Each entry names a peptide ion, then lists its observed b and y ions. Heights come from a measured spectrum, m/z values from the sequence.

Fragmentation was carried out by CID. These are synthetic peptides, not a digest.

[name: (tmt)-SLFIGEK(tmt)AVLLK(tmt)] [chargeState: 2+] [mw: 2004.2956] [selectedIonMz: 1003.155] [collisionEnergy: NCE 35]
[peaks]
1315.871   999 "y8+"
577.355   649 "b3+"
1403.866   619 "b9+"
758.979   509 "b10++"
1630.034   490 "b11+"
602.444   480 "y3+"
1516.950   480 "b10+"
376.276   470 "y1+"
690.439   470 "b4+"
702.437   420 "b9++"
815.521   420 "b11++"
1129.807   400 "y6+"
489.360   390 "y2+"
1304.798   380 "b8+"
658.439   340 "y8++"
772.549   340 "y5+"
1428.955   340 "y9+"
1233.761   330 "b7+"
876.503   310 "b6+"
430.286   300 "b2+"
701.512   300 "y4+"
788.516   260 "y10++"
652.903   240 "b8++"
845.058   230 "y11++"
565.407   220 "y6++"
714.981   200 "y9++"
1576.024   200 "y10+"
747.460   140 "b5+"
317.202   110 "b1+"
1258.850   100 "y7+"
617.384   90 "b7++"
1689.108   70 "y11+"
629.929   40 "y7++"

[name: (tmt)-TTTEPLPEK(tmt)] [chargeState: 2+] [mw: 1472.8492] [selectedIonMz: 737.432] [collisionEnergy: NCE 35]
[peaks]
812.508   999 "y5+"
662.356   969 "b4+"
602.371   819 "y3+"
715.455   509 "y4+"
872.493   420 "b6+"
376.276   300 "y1+"
533.313   160 "b3+"
1098.588   160 "b8+"
1143.646   160 "y8+"
331.218   120 "b1+"
432.266   120 "b2+"
1042.598   120 "y7+"
505.318   80 "y2+"
941.551   80 "y6+"
759.409   60 "b5+"
572.327   30 "y8++"
471.279   20 "y6++"
521.803   20 "y7++"
969.545   20 "b7+"
358.231   10 "y4++"

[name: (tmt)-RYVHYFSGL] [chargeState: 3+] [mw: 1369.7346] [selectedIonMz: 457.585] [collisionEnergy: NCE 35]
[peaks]
620.327   999 "b8++"
548.300   430 "b6++"
591.817   410 "b7++"
549.335   330 "b2+"
393.235   170 "b4++"
474.766   140 "b5++"
189.123   90 "y2+"
276.155   70 "y3+"
132.102   20 "y1+"
423.224   20 "y4+"
586.287   20 "y5+"

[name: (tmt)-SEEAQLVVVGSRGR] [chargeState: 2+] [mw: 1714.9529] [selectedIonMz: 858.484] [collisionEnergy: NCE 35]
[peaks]
771.428   999 "b13++"
829.500   928 "y8+"
986.536   856 "b7+"
575.287   785 "b3+"
774.383   571 "b5+"
887.467   571 "b6+"
446.245   428 "b2+"
1085.604   428 "b8+"
1141.680   428 "y11+"
635.865   357 "y12++"
571.344   285 "y11++"
646.325   285 "b4+"
742.917   285 "b12++"
1184.672   285 "b9+"
317.202   143 "b1+"
532.295   143 "y5+"
631.363   143 "y6+"
730.432   143 "y7+"
1270.723   143 "y12+"
1541.849   143 "b13+"
475.274   71 "y4+"
942.584   71 "y9+"
1070.643   71 "y10+"
1241.694   71 "b10+"
1484.827   71 "b12+"

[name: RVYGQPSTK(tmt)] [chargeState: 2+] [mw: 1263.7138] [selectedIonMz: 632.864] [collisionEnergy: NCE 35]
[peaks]
1108.620   999 "y8+"
661.408   891 "y4+"
554.814   675 "y8++"
604.320   459 "b5+"
376.276   351 "y1+"
477.323   270 "y2+"
1009.552   270 "y7+"
476.262   108 "b4+"
505.279   108 "y7++"
846.488   108 "y6+"
889.453   108 "b8+"
419.240   81 "b3+"
238.634   54 "b4++"
256.177   54 "b2+"
395.237   54 "y5++"
564.355   54 "y3+"
788.405   54 "b7+"
789.467   54 "y5+"
351.190   27 "b6++"
701.373   27 "b6+"

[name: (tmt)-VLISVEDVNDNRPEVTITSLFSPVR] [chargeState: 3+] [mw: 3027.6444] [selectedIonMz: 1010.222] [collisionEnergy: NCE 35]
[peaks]
858.476   999 "y15++"
1350.714   542 "y24++"
1022.545   390 "y18++"
1237.630   390 "y22++"
985.577   356 "b7+"
1294.172   356 "y23++"
1313.715   356 "b10+"
1445.800   271 "y13+"
1080.058   186 "y19++"
442.323   152 "b2+"
555.407   135 "b3+"
792.433   119 "b12++"
1219.704   119 "y11+"
1427.758   119 "b11+"
870.550   102 "b6+"
905.481   102 "b14++"
1194.114   102 "y21++"
1286.197   102 "b21++"
329.239   85 "b1+"
642.439   85 "b4+"
723.404   68 "y13++"
906.504   68 "y8+"
1084.645   68 "b8+"
1120.636   68 "y10+"
1329.713   68 "b22++"
741.507   51 "b5+"
915.989   51 "y16++"
973.010   51 "y17++"
1144.579   51 "y20++"
801.454   34 "y14++"
955.015   34 "b15++"
1019.588   34 "y9+"
1062.081   34 "b17++"
1198.688   34 "b9+"
1212.663   34 "b20++"
458.272   17 "y4+"
560.822   17 "y10++"
605.341   17 "y5+"
805.457   17 "y7+"
1112.605   17 "b18++"
1156.121   17 "b19++"
1715.944   17 "y15+"

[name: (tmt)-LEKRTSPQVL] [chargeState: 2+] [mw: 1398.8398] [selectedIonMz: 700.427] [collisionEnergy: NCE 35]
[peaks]
644.361   999 "y6+"
585.346   824 "b8++"
634.880   699 "b9++"
456.282   100 "y4+"
464.782   100 "y8++"
543.314   75 "y5+"
600.392   75 "b3+"
928.557   75 "y8+"
472.297   50 "b2+"
521.316   50 "b7++"
529.304   50 "y9++"
944.573   50 "b6+"
429.274   25 "b5++"
756.493   25 "b4+"
800.462   25 "y7+"

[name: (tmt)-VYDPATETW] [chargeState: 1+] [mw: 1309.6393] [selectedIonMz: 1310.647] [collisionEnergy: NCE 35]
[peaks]
607.272   999 "y5+"
1005.509   290 "b7+"
1106.557   220 "b8+"
775.419   80 "b5+"
492.302   70 "b2+"
704.325   70 "y6+"
876.466   70 "b6+"
982.415   10 "y8+"

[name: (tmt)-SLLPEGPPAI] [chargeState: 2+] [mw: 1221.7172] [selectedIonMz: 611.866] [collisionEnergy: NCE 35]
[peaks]
543.370   999 "b3+"
680.361   829 "y7+"
826.487   560 "b6+"
397.245   414 "y4+"
769.466   390 "b5+"
454.266   292 "y5+"
583.309   61 "y6+"
923.540   61 "b7+"
300.192   49 "y3+"
430.286   37 "b2+"
1091.630   37 "b9+"
793.445   24 "y8+"
640.423   12 "b4+"

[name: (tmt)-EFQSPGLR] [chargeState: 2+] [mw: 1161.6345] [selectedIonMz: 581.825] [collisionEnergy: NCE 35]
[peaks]
721.372   999 "b4+"
804.436   675 "y7+"
634.340   480 "b3+"
875.446   441 "b6+"
359.213   376 "b1+"
988.530   376 "b7+"
442.277   298 "y4+"
175.119   260 "y1+"
506.281   208 "b2+"
529.309   208 "y5+"
657.368   169 "y6+"
288.203   26 "y2+"
329.188   13 "y6++"

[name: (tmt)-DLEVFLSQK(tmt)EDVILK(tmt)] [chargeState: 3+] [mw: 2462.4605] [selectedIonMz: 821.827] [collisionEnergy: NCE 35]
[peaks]
881.985   999 "b11++"
701.512   870 "y4+"
759.950   705 "b9++"
376.276   529 "y1+"
939.079   494 "y12++"
489.360   447 "y2+"
889.545   447 "y11++"
1060.143   447 "y14++"
587.324   423 "b3+"
988.061   400 "b13++"
1044.603   364 "b14++"
602.444   353 "y3+"
1003.601   353 "y13++"
686.392   341 "b4+"
946.545   306 "b6+"
345.197   294 "b1+"
833.461   282 "b5+"
931.519   270 "b12++"
651.924   176 "y7++"
715.953   176 "y8++"
945.582   176 "y6+"
458.281   165 "b2+"
1033.577   82 "b7+"
1161.635   59 "b8+"
1517.930   35 "y9+"
1762.963   35 "b11+"
824.472   24 "b10++"
1302.840   24 "y7+"
1518.893   24 "b9+"
1631.014   24 "y10+"
1862.031   12 "b12+"